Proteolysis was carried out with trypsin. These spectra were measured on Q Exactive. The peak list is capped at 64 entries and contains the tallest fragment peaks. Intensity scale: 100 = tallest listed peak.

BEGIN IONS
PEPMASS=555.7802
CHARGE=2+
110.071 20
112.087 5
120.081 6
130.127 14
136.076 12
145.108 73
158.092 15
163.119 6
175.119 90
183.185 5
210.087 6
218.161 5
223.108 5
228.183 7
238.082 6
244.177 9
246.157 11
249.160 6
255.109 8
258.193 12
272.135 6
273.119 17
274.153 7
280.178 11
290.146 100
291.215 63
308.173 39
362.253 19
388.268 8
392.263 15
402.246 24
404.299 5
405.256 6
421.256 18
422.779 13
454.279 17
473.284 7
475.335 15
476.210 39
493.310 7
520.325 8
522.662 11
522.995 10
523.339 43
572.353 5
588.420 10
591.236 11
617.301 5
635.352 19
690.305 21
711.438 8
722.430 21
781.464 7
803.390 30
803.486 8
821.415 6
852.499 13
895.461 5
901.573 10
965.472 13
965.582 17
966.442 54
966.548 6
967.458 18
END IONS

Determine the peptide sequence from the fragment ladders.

The precursor has m/z 555.7802 and charge 2+, which gives a neutral mass of 1109.546 Da.

From a start of water plus a proton (19.018), the y ions read from the C-terminal end:
y1 175.119: +156.101 = R
y2 290.146: +115.027 = D
y 476.210: +186.064 = a gap that could be W, or A + D, or E + G
y 591.236: +115.026 = D
y 690.305: +99.069 = V
y 803.390: +113.085 = L/I
Final y -> MH+: 307.16 = Y with the terminal +144.10

b ions read from the N-terminal end; the starting point is a proton (1.007):
b1 308.173: +307.166 = Y with the terminal +144.10
b2 421.256: +113.083 = L/I
b3 520.325: +99.069 = V
b4 635.352: +115.027 = D
b 821.415: +186.063 = a gap that could be W, or A + D, or E + G
From the final b ion to the full peptide (MH+, water subtracted): 271.13 = a gap that could be D + R

What the steps support is [iTRAQ4plex]-YLVD{186.063}DR; they leave the rest open. L = Leu or Ile.

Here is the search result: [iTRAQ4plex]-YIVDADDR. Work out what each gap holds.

186.063 = AD (calculated 186.064)
Calculated mass 1109.547 Da; observed 1109.546 Da.

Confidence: 0.99
Peak labels: 112.087 -> imm. R-NH3 | 136.076 -> imm. Y | 145.108 -> cleaved tag | 158.092 -> y1-NH3 | 175.119 -> y1 | 272.135 -> y2-H2O | 273.119 -> y2-NH3 | 280.178 -> a1 | 290.146 -> y2 | 308.173 -> b1 | 421.256 -> b2 | 476.210 -> y4 | 520.325 -> b3 | 591.236 -> y5 | 635.352 -> b4 | 690.305 -> y6 | 803.390 -> y7 | 821.415 -> b6